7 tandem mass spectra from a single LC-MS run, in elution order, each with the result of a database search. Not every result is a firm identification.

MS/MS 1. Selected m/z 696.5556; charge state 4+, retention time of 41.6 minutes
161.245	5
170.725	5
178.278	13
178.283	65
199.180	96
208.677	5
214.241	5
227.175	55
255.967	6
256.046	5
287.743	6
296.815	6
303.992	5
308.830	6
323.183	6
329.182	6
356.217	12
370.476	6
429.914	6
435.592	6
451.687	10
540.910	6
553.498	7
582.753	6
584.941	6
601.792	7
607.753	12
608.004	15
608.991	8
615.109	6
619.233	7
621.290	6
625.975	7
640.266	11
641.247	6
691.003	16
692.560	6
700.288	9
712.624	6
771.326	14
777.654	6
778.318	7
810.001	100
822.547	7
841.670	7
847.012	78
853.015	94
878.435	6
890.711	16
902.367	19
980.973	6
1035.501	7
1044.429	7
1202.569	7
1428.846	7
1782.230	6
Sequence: IIEPQDYDKTDADDYVMHEDNEK
Confidence: strong, 90%
Modified residues: none
Calculated mass: 2782.1916 Da
Precursor error: +0.6 ppm
Explained intensity: 55%
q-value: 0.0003
Protein's organism: Bacillus subtilis
Peak identities: 771.33 [y6+], 902.37 [y7+], 451.69 [y7++], 582.75 [y9++], 640.27 [y10++], 1044.43 [y17++], 777.65 [y19+++], 810.00 [y20+++], 607.75 [y20++++], 853.02 [y21+++], 890.71 [y22+++], 227.18 [b2+], 356.22 [b3+], 199.18 [a2+], 619.23 [PQDYD internal], 608.00 [y20++++ 13C]

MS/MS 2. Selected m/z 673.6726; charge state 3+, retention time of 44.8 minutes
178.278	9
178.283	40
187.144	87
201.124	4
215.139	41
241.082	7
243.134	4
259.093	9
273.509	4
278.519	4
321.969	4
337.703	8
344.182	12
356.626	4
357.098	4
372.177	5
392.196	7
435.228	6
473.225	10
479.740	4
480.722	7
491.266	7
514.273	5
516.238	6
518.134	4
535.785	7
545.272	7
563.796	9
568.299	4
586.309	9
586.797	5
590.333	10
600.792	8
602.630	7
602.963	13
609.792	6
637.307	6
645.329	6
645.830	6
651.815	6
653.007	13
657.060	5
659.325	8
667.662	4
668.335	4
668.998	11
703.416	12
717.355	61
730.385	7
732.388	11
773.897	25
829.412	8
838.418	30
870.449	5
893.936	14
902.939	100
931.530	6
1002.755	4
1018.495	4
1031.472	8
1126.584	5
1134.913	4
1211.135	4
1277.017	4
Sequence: TIEELSGYGTVHGAAADLSK
Confidence: strong, 90%
Modified residues: none
Calculated mass: 2017.9956 Da
Precursor error: +0.2 ppm
Explained intensity: 62%
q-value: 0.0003
Protein's organism: Bacillus subtilis
Peak identities: 732.39 [y8+], 435.23 [y9++], 1126.58 [y12+], 563.80 [y12++], 645.33 [y13++], 717.36 [y15++], 773.90 [y16++], 838.42 [y17++], 902.94 [y18++], 215.14 [b2+], 344.18 [b3+], 473.23 [b4+], 586.31 [b5+], 829.41 [y17-H2O++], 893.94 [y18-H2O++], 568.30 [b5-H2O+], 187.14 [a2+], 667.66 [parent-H2O+++], 201.12 [LS internal], 241.08 [EE-H2O internal], 243.13 [IE internal], 259.09 [EE internal], 372.18 [IEE internal], 645.83 [y13++ 13C]

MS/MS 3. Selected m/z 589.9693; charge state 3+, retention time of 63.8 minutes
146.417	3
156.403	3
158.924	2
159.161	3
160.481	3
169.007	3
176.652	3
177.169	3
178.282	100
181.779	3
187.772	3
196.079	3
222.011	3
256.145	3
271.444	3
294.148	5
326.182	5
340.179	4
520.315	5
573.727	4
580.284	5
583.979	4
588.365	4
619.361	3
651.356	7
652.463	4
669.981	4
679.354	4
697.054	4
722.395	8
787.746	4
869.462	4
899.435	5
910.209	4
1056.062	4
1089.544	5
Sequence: GVHTNAVYGFAMILM[+15.9949]K
Confidence: strong, 90%
Modified residues: oxidation on M15
Calculated mass: 1766.8848 Da
Precursor error: +0.7 ppm
Explained intensity: 24%
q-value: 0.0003
Protein's organism: Bacillus subtilis
Peak identities: 294.15 [y2+], 520.32 [y4+], 651.36 [y5+], 326.18 [y5++], 722.40 [y6+], 869.46 [y7+], 1089.54 [y9+], 580.28 [b6+], 679.35 [b7+], 340.18 [b7++], 899.44 [b9+]

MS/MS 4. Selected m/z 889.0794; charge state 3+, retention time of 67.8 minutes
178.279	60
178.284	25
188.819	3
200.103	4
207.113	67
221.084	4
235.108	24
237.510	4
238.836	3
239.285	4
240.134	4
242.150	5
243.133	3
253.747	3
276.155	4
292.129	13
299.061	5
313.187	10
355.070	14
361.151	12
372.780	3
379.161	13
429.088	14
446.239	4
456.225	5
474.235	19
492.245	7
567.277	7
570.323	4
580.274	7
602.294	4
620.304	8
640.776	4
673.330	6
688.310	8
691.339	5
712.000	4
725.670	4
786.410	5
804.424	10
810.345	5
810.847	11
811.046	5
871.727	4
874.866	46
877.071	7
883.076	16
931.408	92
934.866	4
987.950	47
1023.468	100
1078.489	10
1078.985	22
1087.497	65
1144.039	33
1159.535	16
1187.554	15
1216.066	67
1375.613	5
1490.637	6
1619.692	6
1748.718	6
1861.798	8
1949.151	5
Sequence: SFGSLQAILEEDTDYRGSEQYEK
Confidence: very strong, 99%
Modified residues: none
Calculated mass: 2664.2191 Da
Precursor error: -1.0 ppm
Explained intensity: 80%
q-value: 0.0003
Protein's organism: Bacillus subtilis
Peak identities: 276.16 [y2+], 567.28 [y4+], 1159.54 [y9+], 580.27 [y9++], 1375.61 [y11+], 688.31 [y11++], 1490.64 [y12+], 1619.69 [y13+], 810.35 [y13++], 1748.72 [y14+], 874.87 [y14++], 1861.80 [y15+], 931.41 [y15++], 987.95 [y16++], 1023.47 [y17++], 1087.50 [y18++], 1144.04 [y19++], 1187.55 [y20++], 1216.07 [y21++], 811.05 [y21+++], 235.11 [b2+], 292.13 [b3+], 379.16 [b4+], 492.25 [b5+], 620.30 [b6+], 691.34 [b7+], 804.42 [b8+], 1078.49 [y18-H2O++], 1078.99 [y18-NH3++], 361.15 [b4-H2O+], 474.24 [b5-H2O+], 602.29 [b6-H2O+], 673.33 [b7-H2O+], 786.41 [b8-H2O+], 207.11 [a2+], 883.08 [parent-H2O+++], 200.10 [QA internal], 242.15 [LQ internal], 243.13 [LE internal], 313.19 [LQA internal]

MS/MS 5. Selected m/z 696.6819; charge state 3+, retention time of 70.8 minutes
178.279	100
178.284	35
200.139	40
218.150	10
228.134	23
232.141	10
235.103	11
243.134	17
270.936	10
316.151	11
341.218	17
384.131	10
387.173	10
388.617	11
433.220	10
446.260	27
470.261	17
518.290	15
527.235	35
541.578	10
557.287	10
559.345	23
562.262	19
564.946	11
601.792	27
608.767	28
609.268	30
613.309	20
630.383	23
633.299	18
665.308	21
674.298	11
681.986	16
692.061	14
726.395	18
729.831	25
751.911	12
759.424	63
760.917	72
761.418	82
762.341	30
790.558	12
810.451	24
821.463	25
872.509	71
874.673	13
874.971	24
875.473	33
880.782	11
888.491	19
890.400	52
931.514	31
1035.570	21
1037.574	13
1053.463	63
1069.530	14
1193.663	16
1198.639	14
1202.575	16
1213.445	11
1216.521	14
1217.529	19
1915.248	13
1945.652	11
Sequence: RFEEAEQYYLEAIDIAK
Confidence: very strong, 99%
Modified residues: none
Calculated mass: 2087.0211 Da
Precursor error: +1.3 ppm
Explained intensity: 43%
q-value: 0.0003
Protein's organism: Bacillus subtilis
Peak identities: 218.15 [y2+], 446.26 [y4+], 559.35 [y5+], 630.38 [y6+], 759.42 [y7+], 872.51 [y8+], 1035.57 [y9+], 518.29 [y9++], 1198.64 [y10+], 433.22 [b3+], 562.26 [b4+], 633.30 [b5+], 762.34 [b6+], 890.40 [b7+], 1053.46 [b8+], 527.24 [b8++], 1216.52 [b9+], 608.77 [b9++], 665.31 [b10++], 729.83 [b11++], 200.14 [y2-H2O+], 609.27 [b9++ 13C], 1217.53 [b9+ 13C]

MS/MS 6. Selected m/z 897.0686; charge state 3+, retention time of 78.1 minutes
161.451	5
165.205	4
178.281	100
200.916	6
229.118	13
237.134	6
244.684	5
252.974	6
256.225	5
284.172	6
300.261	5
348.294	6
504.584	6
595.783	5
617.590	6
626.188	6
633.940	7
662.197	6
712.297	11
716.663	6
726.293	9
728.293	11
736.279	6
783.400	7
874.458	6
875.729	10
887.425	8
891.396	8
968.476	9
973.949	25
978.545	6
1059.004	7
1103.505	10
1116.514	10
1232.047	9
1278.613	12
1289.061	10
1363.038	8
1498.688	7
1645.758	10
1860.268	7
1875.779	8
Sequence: IDDNDAVTEAFGYYFNADGEVVHK
Confidence: strong, 90%
Modified residues: none
Calculated mass: 2688.1980 Da
Precursor error: -5.2 ppm
Explained intensity: 29%
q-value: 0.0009
Protein's organism: Bacillus subtilis
Peak identities: 284.17 [y2+], 783.40 [y7+], 968.48 [y9+], 1278.61 [y11+], 1498.69 [y13+], 1645.76 [y14+], 973.95 [y17++], 1059.00 [y19++], 1116.51 [y20++], 229.12 [b2+], 726.29 [b7-NH3+], 891.40 [parent-NH3+++]

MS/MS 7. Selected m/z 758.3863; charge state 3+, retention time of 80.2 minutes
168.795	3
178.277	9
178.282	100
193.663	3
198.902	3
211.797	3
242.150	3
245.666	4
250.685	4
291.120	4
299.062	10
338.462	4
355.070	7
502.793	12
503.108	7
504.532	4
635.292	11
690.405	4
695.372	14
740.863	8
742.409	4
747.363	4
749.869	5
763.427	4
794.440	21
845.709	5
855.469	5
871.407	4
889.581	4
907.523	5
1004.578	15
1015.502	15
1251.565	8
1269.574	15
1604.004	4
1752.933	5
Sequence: EDWSVHTVSLDPIVSSIGGFK
Confidence: weak, 60%
Peak identities: 695.37 [y7+], 794.44 [y8+], 907.52 [y9+], 1004.58 [y10+], 502.79 [y10++], 1269.57 [b11+], 635.29 [b11++], 1251.57 [b11-H2O+]

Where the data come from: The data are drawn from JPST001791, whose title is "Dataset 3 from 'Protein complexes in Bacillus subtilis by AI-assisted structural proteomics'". Source organism: Bacillus subtilis subsp. subtilis str. 168. The sample: strain: 168; material: cells, soluble proteome; treatment: in-cell crosslinking with DSSO; extract: crosslinked peptides enriched by cation exchange and size exclusion chromatography. The digestion used trypsin. Acquired on Orbitrap Fusion Lumos.